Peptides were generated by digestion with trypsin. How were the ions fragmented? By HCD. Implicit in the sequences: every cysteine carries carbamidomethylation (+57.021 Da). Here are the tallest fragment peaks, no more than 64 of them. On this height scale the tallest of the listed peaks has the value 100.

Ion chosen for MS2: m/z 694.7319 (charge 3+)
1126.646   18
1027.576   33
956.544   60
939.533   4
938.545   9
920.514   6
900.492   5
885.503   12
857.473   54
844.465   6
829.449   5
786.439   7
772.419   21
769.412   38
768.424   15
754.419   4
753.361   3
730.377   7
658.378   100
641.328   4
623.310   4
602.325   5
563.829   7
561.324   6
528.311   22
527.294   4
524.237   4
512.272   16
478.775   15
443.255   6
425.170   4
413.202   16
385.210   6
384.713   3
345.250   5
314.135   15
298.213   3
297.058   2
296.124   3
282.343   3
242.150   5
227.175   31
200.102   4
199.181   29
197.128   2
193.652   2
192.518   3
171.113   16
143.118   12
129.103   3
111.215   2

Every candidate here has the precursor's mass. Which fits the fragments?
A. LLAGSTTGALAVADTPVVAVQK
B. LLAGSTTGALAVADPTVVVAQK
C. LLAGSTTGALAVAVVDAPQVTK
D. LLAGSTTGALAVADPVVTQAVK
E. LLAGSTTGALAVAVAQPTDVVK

E
For the b and y ions, the match counts are 9 for A, 9 for B, 10 for C, 9 for D and 14 for E.

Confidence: very high
Fragment assignments:
658.378: y6
956.544: b11
857.473: y8
769.412: y7-NH3
1027.576: y10
227.175: b2
199.181: a2
772.419: b9
1126.646: b13
171.113: int. AV
413.202: int. PTDV
512.272: int. PTDVV
768.424: y7-H2O
478.775: y9++
314.135: int. PTD
885.503: b10
143.118: int. AV-CO
786.439: y7
563.829: y11++
385.210: y7-NH3++
443.255: y4-NH3
561.324: y5
242.150: int. LAG
345.250: y3
200.102: int. AQ
384.713: y7-H2O++
129.103: y1-H2O
298.213: b3
296.124: int. PTD-H2O